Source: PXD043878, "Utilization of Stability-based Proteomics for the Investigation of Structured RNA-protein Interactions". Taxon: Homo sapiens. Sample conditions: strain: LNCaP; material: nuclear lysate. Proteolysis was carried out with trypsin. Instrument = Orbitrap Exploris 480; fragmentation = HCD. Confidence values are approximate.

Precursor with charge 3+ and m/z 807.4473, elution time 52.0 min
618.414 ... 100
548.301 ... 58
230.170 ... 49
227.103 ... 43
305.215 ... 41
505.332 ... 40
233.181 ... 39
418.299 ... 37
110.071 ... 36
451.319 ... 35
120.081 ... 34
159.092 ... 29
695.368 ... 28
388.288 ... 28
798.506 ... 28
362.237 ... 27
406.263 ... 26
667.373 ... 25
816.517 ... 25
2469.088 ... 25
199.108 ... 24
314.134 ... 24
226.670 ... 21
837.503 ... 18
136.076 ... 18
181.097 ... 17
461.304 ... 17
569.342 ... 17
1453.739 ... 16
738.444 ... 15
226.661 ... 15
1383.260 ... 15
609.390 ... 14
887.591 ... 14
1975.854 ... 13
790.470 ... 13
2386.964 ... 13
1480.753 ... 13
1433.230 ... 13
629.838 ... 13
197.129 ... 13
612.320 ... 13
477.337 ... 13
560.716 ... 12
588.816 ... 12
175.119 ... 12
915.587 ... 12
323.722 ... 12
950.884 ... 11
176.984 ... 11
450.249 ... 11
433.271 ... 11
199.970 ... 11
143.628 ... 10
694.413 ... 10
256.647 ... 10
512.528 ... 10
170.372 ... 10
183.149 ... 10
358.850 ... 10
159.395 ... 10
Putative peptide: (+304.21)-TVLPTVPESPEEEVK(+304.21)AS 0.99
Formula: C95[13C]14H180N20[15N]4O36 | Theoretical neutral mass: 2419.3343 Da | Measured neutral mass: 2419.320 Da
Annotation:
ion	m/z
b3+	618.414
y7++	548.301
whole tag	305.215
b2+	505.332
b5-H2O+	798.506
b1+	406.263
b5+	816.517
internal PES	314.134
y5+	837.503
y3+	609.390
a6+	887.591
internal EEVK(+304.21)	790.470
a2+	477.337
b6+	915.587